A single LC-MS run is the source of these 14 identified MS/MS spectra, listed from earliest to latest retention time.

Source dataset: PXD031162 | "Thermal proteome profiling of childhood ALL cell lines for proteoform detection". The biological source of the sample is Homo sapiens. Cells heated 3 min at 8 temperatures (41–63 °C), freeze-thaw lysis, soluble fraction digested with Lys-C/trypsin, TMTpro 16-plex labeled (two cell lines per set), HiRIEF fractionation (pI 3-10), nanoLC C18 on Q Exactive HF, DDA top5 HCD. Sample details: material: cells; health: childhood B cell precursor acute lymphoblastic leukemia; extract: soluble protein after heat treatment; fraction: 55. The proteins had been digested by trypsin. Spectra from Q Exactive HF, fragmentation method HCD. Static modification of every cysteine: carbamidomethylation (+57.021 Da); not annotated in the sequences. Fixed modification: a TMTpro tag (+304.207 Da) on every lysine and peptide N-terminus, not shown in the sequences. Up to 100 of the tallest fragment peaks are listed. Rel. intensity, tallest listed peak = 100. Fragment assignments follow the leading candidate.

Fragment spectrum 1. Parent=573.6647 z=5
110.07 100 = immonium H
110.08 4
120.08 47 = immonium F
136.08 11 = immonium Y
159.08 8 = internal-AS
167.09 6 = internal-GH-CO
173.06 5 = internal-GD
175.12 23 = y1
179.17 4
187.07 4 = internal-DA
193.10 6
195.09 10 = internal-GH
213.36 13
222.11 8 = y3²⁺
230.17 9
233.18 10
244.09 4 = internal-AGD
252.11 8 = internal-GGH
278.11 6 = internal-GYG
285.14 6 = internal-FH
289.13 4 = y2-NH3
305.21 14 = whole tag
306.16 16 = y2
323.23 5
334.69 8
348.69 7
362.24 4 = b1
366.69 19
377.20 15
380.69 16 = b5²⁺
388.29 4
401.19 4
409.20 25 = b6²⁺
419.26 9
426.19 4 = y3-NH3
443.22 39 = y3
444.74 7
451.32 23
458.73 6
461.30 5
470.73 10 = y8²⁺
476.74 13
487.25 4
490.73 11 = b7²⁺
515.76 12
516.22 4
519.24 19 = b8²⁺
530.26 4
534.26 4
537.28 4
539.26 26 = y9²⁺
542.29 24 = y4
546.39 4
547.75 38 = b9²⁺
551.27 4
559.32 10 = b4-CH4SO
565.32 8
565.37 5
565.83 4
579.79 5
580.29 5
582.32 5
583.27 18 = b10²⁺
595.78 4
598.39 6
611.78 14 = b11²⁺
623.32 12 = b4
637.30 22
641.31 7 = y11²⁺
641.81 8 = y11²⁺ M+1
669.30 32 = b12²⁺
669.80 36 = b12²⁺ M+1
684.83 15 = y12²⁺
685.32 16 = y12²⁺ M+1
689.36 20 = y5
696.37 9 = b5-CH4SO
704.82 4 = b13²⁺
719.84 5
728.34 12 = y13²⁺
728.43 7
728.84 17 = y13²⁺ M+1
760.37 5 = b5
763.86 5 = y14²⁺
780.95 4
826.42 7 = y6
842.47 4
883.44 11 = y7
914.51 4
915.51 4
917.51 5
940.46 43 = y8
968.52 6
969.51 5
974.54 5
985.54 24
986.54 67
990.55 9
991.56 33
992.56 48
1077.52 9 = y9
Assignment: GM[+15.9949]GGHGYGGAGDASSGFHGGHFVHMR isolated at M+1
Probability correct: 0.99
Other possibilities: nothing close

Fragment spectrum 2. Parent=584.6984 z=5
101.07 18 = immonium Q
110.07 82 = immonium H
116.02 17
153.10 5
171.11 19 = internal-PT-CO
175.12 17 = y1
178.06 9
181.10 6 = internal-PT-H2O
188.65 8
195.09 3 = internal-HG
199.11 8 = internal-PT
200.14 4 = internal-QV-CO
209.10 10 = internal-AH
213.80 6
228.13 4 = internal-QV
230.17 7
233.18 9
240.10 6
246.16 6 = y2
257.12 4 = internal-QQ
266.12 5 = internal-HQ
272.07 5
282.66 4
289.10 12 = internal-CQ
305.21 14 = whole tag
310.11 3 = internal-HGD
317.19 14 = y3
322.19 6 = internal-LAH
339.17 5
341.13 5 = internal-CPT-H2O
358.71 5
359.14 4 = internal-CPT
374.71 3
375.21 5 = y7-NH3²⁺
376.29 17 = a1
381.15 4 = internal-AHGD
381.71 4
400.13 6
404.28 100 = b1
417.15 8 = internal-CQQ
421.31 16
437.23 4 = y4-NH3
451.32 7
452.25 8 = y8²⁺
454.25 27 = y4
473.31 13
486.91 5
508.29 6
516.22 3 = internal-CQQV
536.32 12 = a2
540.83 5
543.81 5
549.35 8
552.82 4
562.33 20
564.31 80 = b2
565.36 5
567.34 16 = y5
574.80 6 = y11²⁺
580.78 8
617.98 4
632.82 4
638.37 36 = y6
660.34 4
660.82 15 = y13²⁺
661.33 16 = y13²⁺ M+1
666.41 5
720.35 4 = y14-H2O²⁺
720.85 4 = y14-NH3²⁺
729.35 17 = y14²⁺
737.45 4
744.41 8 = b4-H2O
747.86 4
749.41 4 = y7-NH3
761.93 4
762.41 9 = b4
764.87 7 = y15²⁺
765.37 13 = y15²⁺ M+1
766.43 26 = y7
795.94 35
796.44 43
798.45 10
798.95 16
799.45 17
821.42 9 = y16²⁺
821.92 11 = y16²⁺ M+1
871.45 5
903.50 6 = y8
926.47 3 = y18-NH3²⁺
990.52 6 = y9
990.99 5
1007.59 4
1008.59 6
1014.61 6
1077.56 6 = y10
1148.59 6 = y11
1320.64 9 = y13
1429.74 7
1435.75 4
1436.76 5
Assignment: VCPTCQQVLAHGDASSHQALHAAR isolated at M+1
Probability correct: 0.98
Other possibilities: nothing close

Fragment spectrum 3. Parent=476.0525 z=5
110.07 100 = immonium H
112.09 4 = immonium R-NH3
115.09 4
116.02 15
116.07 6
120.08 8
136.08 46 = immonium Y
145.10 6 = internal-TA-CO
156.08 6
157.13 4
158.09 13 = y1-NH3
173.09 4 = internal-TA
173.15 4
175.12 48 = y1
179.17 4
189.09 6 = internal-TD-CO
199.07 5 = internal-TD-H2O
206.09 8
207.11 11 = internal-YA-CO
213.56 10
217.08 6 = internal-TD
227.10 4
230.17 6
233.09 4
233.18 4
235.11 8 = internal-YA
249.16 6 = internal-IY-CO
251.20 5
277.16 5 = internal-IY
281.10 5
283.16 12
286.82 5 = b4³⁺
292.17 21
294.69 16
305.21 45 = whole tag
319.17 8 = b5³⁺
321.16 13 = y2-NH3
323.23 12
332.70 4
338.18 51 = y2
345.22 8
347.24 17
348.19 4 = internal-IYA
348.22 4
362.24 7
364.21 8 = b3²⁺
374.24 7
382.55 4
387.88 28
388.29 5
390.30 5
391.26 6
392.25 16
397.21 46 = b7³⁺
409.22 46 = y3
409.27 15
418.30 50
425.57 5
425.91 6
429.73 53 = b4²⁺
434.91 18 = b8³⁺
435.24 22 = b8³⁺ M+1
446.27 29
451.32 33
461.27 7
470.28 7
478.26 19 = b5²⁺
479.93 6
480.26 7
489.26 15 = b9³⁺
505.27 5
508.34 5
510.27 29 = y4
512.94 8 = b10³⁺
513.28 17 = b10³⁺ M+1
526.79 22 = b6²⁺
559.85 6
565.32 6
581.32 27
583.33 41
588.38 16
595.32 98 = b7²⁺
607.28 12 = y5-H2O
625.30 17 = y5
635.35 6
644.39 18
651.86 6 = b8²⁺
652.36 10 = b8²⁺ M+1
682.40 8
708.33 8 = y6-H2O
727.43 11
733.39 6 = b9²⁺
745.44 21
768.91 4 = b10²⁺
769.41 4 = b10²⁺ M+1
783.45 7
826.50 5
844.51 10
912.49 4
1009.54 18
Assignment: RHEMPPHIYAITDTAYR isolated at M+1
Probability correct: 0.99
Other possibilities: nothing close

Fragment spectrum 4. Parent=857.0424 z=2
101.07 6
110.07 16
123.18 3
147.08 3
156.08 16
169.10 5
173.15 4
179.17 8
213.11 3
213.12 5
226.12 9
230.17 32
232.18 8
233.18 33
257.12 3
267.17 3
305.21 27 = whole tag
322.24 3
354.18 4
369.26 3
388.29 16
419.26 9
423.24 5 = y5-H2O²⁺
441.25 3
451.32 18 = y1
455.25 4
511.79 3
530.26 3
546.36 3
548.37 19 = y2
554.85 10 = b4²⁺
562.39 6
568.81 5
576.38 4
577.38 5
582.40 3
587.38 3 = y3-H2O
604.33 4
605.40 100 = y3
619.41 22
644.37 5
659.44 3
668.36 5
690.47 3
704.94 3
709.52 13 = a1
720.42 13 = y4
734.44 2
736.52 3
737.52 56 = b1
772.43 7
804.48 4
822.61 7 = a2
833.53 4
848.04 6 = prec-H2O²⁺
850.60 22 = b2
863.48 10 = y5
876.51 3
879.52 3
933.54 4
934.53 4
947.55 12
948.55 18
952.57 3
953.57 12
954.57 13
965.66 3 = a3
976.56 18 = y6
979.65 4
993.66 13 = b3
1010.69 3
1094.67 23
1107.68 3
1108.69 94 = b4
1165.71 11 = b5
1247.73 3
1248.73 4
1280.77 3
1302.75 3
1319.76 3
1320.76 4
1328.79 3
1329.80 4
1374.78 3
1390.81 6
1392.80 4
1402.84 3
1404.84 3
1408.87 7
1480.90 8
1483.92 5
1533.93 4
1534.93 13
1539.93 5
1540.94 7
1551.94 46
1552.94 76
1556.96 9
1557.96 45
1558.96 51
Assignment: KLE[+14.0157]DGPK
Probability correct: 0.85
Other possibilities: something else (0.15)

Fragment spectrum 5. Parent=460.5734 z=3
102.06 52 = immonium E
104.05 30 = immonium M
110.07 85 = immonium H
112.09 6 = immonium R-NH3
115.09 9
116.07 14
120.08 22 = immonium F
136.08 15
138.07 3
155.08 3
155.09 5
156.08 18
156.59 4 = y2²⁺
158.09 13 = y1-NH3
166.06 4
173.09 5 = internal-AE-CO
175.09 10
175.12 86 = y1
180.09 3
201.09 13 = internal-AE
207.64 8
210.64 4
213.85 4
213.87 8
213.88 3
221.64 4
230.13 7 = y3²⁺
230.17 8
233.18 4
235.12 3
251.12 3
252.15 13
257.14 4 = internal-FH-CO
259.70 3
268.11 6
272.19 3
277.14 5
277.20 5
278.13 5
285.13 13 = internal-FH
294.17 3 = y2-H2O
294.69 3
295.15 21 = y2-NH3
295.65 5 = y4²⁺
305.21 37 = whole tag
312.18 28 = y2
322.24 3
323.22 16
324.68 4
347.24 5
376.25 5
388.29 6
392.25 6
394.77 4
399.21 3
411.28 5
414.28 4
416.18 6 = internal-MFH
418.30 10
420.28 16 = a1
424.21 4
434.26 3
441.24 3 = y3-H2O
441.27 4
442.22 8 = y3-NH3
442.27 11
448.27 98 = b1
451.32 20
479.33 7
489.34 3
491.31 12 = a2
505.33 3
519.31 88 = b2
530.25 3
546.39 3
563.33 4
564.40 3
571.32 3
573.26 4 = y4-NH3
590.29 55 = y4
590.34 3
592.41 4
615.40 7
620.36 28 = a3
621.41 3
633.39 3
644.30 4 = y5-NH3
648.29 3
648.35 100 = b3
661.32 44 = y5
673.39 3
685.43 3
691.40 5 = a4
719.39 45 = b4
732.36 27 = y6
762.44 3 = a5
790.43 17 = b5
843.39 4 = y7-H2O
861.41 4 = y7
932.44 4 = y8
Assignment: E[+14.0157]AEAAMFHR
Probability correct: 0.90
Other possibilities: nothing close

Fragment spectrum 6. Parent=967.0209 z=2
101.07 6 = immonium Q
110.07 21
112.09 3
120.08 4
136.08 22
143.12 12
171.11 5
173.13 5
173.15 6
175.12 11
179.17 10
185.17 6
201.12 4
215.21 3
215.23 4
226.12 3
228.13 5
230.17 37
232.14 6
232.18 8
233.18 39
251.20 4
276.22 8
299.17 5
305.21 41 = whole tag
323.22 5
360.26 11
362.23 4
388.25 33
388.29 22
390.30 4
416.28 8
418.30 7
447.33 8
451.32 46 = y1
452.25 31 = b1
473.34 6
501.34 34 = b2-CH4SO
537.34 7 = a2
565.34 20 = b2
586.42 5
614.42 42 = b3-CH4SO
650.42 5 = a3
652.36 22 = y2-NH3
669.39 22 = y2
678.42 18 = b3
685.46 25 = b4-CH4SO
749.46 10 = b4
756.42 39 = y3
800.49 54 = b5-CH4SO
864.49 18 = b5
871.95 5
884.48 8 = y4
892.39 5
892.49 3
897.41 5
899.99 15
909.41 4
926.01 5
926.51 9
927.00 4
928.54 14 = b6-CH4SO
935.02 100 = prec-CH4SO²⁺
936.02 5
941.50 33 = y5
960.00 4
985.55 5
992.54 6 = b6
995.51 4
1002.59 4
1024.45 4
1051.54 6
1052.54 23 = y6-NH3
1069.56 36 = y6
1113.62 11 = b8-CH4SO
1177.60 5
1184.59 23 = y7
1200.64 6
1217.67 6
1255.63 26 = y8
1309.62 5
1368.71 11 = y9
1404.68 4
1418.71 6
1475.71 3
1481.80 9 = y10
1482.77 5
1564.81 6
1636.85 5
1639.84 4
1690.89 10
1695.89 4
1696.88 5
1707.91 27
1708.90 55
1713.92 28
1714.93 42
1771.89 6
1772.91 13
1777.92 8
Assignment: M[+15.9949]LLADQGQSW[+31.9898]K
Probability correct: 0.90
Other possibilities: nothing close

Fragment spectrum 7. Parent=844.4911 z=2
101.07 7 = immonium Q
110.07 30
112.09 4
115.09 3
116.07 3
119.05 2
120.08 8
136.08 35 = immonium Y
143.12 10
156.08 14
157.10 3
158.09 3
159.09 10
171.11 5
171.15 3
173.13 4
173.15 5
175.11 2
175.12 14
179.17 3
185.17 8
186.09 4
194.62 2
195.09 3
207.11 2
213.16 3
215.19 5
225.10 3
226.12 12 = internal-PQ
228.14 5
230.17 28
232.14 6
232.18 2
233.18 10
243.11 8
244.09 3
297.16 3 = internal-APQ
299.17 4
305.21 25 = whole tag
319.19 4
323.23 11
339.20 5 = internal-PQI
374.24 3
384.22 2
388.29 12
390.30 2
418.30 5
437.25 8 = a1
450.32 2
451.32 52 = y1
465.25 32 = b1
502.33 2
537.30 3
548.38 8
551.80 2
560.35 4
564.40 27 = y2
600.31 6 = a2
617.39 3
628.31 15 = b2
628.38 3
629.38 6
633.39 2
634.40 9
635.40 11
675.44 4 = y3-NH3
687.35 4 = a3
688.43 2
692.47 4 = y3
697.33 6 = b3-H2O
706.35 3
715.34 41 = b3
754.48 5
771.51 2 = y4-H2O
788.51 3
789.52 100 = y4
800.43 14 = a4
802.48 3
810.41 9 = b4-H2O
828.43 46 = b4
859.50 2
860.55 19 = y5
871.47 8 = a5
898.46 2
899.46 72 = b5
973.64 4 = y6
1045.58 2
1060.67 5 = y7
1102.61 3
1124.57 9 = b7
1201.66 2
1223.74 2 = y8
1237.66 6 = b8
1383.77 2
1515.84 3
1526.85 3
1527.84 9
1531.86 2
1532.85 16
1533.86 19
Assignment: CYSLAPQIK
Probability correct: 0.99
Other possibilities: nothing close

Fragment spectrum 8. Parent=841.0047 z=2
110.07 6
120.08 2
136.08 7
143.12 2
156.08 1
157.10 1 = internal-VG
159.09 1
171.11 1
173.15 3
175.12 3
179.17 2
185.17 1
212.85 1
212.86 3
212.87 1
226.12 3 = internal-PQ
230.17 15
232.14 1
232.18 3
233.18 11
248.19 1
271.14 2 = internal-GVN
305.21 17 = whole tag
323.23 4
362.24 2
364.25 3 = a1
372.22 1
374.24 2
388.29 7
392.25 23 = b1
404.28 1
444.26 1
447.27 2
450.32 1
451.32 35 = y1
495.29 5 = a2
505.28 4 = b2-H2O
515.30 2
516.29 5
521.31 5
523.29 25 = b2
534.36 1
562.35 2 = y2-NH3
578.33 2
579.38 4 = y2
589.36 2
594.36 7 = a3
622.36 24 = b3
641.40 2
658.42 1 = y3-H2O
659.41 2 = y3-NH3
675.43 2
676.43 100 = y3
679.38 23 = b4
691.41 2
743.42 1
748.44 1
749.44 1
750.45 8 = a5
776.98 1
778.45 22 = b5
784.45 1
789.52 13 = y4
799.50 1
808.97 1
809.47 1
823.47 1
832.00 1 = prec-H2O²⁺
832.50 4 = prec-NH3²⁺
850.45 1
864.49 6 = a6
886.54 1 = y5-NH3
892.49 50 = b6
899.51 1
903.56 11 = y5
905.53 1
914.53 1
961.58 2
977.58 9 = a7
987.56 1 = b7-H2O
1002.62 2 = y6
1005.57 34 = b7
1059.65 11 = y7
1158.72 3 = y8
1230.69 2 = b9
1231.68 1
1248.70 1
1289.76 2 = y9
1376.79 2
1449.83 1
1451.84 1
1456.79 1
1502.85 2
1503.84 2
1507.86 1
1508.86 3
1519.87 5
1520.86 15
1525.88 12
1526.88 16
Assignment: SMVGVNLPQK
Probability correct: 0.99
Other possibilities: nothing close

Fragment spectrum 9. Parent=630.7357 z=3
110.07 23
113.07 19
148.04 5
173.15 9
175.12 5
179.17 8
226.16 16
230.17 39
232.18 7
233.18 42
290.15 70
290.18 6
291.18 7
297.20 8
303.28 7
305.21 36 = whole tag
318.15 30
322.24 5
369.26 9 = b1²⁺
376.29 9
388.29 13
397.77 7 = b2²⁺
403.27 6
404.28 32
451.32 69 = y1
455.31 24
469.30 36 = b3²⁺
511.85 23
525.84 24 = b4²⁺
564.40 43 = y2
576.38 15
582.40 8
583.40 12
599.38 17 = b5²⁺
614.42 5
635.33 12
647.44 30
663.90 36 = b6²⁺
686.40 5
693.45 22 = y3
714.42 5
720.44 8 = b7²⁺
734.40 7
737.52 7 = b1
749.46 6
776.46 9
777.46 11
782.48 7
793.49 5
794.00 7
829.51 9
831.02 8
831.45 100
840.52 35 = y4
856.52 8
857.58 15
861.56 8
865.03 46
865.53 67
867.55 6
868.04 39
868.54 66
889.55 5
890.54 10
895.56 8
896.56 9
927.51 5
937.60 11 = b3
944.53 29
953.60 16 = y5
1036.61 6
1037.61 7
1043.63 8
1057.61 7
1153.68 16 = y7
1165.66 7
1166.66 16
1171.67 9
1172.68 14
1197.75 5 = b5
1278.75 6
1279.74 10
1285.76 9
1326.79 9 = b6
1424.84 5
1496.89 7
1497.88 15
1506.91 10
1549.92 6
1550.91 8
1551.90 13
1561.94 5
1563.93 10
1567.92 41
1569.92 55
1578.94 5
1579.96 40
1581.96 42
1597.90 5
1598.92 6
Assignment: KGE[+14.0157]IFELK
Probability correct: 0.90
Other possibilities: nothing close

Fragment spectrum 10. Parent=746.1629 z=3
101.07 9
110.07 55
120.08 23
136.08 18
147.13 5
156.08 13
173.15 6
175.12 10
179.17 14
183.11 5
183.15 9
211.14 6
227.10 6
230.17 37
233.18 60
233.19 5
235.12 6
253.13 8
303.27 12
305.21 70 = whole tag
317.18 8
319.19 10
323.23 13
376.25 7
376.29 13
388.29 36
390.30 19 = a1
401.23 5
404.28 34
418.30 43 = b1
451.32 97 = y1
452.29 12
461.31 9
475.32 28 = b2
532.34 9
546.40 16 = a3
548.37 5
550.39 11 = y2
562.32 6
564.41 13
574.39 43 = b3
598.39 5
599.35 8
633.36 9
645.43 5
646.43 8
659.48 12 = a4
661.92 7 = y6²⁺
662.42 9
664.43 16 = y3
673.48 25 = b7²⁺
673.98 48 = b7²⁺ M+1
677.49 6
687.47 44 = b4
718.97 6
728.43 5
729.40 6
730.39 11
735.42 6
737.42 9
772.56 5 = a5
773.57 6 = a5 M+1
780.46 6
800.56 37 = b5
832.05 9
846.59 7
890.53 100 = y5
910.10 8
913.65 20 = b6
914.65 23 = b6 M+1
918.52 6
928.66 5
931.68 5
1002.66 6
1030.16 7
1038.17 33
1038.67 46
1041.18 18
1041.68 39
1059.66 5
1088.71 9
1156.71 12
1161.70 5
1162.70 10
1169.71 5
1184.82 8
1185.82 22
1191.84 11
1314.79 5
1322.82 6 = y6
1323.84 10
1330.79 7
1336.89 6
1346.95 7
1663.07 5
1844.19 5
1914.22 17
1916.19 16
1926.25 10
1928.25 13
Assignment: LGVLLLKPENVK isolated at M+1
Probability correct: 0.99
Other possibilities: nothing close

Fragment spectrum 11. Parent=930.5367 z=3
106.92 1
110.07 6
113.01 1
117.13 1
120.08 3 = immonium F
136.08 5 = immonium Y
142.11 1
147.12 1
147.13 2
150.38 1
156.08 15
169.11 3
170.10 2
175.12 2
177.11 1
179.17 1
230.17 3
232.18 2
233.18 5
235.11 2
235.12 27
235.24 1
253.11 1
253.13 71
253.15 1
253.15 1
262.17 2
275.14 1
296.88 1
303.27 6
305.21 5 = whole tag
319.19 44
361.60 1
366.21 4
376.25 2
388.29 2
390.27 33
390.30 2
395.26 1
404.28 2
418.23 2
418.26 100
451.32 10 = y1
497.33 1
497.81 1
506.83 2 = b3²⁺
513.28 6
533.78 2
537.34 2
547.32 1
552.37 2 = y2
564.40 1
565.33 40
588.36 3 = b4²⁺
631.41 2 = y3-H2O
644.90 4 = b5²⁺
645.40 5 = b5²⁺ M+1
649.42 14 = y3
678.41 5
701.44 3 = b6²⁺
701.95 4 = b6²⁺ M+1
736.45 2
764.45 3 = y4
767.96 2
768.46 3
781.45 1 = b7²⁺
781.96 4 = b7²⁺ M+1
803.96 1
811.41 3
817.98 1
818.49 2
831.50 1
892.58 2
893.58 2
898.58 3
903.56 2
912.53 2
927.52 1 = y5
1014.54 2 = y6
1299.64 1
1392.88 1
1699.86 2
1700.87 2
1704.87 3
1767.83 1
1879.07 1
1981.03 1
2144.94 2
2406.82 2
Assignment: KFQYLLCVLSYDPTK isolated at M+2
Probability correct: 0.90
Other possibilities: nothing close

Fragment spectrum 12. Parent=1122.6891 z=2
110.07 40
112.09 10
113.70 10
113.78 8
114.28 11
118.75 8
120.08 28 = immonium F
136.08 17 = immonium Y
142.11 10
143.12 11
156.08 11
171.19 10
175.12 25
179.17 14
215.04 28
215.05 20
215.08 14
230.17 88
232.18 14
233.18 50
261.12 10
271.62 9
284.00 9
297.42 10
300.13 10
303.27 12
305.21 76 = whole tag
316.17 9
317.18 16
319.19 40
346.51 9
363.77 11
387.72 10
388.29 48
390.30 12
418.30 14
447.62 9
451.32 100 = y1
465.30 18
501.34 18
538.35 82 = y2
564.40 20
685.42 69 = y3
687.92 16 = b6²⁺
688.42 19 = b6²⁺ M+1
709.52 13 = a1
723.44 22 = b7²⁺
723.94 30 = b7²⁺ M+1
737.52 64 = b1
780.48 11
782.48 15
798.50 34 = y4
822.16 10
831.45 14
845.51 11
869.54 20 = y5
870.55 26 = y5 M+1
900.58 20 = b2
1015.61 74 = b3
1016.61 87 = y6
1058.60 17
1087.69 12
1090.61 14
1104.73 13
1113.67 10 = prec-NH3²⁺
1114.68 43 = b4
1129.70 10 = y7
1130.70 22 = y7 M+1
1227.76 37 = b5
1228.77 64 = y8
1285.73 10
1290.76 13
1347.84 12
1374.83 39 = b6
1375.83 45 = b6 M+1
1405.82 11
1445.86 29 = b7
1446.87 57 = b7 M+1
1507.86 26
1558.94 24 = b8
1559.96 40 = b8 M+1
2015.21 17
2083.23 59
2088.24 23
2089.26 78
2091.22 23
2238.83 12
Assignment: KYDVLFALFSK isolated at M+1
Probability correct: 0.99
Other possibilities: nothing close

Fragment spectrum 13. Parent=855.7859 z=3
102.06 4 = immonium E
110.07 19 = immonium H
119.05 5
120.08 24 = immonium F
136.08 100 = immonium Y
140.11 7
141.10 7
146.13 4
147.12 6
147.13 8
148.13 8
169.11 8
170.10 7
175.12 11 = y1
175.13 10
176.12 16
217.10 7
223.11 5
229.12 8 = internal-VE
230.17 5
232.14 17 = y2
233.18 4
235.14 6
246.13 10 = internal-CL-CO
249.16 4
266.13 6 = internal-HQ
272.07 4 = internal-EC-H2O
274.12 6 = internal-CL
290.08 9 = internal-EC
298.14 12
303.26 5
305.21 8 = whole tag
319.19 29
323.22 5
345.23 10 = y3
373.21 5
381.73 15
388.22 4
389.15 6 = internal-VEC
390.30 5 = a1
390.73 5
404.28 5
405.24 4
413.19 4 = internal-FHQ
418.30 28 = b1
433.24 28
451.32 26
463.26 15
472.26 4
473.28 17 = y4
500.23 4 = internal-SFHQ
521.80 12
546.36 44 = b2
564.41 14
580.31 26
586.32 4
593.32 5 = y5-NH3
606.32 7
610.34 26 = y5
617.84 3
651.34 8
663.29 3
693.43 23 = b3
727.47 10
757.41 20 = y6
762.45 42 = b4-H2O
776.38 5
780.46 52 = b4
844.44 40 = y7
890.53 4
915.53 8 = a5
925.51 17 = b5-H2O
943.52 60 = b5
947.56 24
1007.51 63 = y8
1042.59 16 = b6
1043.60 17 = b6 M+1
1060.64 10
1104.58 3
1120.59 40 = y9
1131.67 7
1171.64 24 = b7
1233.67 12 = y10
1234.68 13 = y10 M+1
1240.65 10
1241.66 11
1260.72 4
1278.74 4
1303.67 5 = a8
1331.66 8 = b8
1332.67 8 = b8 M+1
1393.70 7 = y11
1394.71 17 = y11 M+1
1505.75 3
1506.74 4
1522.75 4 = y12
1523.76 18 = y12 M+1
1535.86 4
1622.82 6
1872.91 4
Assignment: LQFSYVECLLYSFHQLGR isolated at M+1
Probability correct: 0.99
Other possibilities: nothing close

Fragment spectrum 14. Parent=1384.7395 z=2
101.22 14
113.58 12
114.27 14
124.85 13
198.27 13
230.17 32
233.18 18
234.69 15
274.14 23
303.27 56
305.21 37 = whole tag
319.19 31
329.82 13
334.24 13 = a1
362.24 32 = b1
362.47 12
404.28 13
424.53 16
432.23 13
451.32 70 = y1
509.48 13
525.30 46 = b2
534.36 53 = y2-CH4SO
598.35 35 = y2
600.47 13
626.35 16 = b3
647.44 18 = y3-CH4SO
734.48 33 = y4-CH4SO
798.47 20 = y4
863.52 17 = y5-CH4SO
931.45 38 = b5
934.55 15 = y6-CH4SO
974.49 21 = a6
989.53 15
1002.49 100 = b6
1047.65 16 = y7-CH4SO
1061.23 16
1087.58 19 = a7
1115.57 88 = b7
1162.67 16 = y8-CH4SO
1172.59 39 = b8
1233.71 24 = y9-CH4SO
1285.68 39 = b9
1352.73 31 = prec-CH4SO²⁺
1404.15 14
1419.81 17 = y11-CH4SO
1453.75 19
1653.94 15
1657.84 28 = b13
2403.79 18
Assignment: GYTSW[+31.9898]AIGLSVADLAESIM[+15.9949]K
Probability correct: 0.90
Other possibilities: nothing close